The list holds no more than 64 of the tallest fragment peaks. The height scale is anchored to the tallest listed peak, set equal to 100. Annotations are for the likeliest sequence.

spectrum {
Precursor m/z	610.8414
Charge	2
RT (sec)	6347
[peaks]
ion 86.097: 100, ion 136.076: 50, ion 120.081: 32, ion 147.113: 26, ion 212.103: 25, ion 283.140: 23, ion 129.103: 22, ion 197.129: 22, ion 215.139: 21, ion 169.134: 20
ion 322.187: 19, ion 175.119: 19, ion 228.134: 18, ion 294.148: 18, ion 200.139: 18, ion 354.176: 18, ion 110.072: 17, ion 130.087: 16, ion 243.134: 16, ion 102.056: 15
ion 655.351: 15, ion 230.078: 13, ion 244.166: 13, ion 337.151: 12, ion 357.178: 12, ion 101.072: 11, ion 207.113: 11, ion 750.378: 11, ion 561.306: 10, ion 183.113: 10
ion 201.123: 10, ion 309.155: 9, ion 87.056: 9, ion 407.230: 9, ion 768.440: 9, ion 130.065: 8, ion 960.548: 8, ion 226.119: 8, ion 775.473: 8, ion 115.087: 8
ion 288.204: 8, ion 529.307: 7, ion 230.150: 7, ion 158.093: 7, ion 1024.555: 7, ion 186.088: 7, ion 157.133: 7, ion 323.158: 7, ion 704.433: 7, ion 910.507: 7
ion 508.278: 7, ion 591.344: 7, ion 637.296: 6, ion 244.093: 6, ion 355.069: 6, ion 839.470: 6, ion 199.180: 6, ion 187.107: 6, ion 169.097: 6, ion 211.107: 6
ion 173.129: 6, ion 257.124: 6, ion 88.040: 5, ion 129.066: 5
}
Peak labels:
y1: 147.113
y2: 294.148
y3: 407.230
y4: 508.278
y5: 655.351
y6: 768.440
y7: 839.470
y8: 910.507
y9: 1024.555
y10^2: 561.306
b2: 197.129
y1-18: 129.103
y1-17: 130.087
y2-64: 230.150
y6-64: 704.433
y7-64: 775.473
y9-64: 960.548
y10-64^2: 529.307
a2: 169.134
internal NAA: 257.124
internal PNA: 283.140
internal PNAA: 354.176
immonium L/I: 86.097
immonium N: 87.056
immonium F: 120.081
Possible sequences: {"VPNAAIFTIM[Oxidation]K": "99%"}
Modifications: oxidation on M10; Formula: C56H93N13O15S; Calculated mass: 1219.6635 Da; Error: +3.9 ppm; Cleavages seen: 10 of 10; Protein: Probable DNA-directed RNA polymerase II subunit RPB11 (rpb-11, Q9XVH6); Position in protein: 26-36; Protein's organism: Caenorhabditis elegans

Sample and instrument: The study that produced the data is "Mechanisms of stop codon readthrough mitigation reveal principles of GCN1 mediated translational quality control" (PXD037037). Species in the dataset: Caenorhabditis elegans and Homo sapiens. Enzyme: trypsin. The instrument in this experiment was Q Exactive HF; ions were fragmented by HCD.